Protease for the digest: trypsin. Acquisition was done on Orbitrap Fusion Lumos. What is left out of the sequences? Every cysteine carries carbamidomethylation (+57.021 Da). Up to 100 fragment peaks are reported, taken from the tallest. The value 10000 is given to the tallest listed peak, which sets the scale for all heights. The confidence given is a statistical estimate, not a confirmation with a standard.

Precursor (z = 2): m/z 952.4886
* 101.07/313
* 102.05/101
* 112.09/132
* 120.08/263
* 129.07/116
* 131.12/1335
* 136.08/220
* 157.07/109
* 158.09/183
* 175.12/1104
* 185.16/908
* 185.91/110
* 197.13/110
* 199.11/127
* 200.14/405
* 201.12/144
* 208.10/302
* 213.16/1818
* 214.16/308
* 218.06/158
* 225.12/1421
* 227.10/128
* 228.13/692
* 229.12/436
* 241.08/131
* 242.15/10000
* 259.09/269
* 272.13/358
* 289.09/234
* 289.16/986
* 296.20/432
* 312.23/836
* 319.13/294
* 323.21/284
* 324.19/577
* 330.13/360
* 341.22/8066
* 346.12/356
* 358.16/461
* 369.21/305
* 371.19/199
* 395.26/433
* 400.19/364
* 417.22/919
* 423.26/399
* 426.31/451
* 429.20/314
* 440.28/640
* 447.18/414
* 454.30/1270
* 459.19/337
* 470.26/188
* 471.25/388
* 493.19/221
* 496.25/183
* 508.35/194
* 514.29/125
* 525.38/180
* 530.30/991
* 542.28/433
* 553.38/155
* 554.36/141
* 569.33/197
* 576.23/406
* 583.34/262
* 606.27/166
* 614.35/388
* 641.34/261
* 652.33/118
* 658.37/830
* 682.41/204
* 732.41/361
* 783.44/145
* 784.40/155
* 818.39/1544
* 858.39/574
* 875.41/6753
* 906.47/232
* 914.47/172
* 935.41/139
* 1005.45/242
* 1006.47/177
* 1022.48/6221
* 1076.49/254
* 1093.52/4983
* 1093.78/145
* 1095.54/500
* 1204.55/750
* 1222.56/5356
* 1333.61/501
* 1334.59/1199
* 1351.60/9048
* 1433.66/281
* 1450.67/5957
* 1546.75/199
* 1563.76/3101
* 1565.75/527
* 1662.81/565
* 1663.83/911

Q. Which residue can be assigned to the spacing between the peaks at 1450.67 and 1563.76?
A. Between the peaks lies a gap of 113.09, matching leucine or isoleucine (L/I), for which the residue mass is 113.08.

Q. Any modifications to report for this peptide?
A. No, there is none to report.

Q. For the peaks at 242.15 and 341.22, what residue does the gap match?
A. The peaks are 99.07 apart, matching valine (V) with residue mass 99.07.

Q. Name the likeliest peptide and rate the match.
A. LQVLVEEAFGCQLQNR
Assignment confidence: 99%

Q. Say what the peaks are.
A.
m/z 101.07: imm. Q
m/z 102.05: imm. E
m/z 112.09: imm. R-NH3
m/z 120.08: imm. F
m/z 158.09: y1-NH3
m/z 175.12: y1
m/z 185.16: internal VL-CO
m/z 200.14: internal QV-CO
m/z 201.12: internal VE-CO
m/z 213.16: internal VL
m/z 214.16: a2
m/z 218.06: internal GC
m/z 225.12: b2-NH3
m/z 228.13: internal QV
m/z 229.12: internal VE
m/z 241.08: internal EE-H2O
m/z 242.15: b2
m/z 259.09: internal EE
m/z 272.13: y2-NH3
m/z 289.09: internal CQ
m/z 289.16: y2
m/z 312.23: internal VLV
m/z 323.21: b3-H2O
m/z 324.19: b3-NH3
m/z 330.13: internal EEA
m/z 341.22: b3
m/z 346.12: internal GCQ
m/z 400.19: y3-NH3
m/z 417.22: y3
m/z 426.31: a4
m/z 429.20: internal VEEA
m/z 454.30: b4
m/z 493.19: internal FGCQ
m/z 530.30: y4
m/z 658.37: y5
m/z 682.41: b6
m/z 818.39: y6
m/z 858.39: y7-NH3
m/z 875.41: y7
m/z 1005.45: y8-NH3
m/z 1022.48: y8
m/z 1076.49: y9-NH3
m/z 1093.52: y9
m/z 1204.55: y10-H2O
m/z 1222.56: y10
m/z 1351.60: y11
m/z 1450.67: y12
m/z 1563.76: y13
m/z 1662.81: y14

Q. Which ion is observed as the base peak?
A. m/z 242.15 represents b2, namely the first 2 residues (LQ), charge 1+.

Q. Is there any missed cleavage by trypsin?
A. No.